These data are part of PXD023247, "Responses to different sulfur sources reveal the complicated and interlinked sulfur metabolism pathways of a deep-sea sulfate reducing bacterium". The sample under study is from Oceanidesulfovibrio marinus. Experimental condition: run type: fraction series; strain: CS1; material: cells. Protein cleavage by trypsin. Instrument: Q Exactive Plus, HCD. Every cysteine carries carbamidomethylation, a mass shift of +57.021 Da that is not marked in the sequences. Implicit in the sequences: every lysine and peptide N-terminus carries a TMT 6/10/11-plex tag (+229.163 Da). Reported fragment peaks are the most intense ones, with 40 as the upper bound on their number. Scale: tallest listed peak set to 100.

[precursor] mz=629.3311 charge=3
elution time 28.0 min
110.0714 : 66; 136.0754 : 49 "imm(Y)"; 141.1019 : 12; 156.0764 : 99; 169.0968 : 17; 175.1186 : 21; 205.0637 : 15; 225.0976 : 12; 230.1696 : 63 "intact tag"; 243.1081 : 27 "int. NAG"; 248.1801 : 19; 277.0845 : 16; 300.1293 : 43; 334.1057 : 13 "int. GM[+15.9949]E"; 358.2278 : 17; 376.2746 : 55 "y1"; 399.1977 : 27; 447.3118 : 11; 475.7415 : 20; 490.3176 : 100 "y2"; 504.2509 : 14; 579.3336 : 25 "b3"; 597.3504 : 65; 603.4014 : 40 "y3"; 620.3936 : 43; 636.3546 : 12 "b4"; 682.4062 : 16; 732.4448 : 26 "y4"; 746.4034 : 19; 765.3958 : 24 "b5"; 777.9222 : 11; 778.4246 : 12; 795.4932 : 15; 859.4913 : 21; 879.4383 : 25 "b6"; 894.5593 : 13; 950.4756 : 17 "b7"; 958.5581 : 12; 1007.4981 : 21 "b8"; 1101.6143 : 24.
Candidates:
- YSVGENAGM[+15.9949]ELNK, almost certain, 99%
Calculated mass: 1884.9657 Da; Error: +3.1 ppm; Explained intensity: 43%; Cleavages seen: 10 of 12; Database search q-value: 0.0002; Observed mass: 1884.971 Da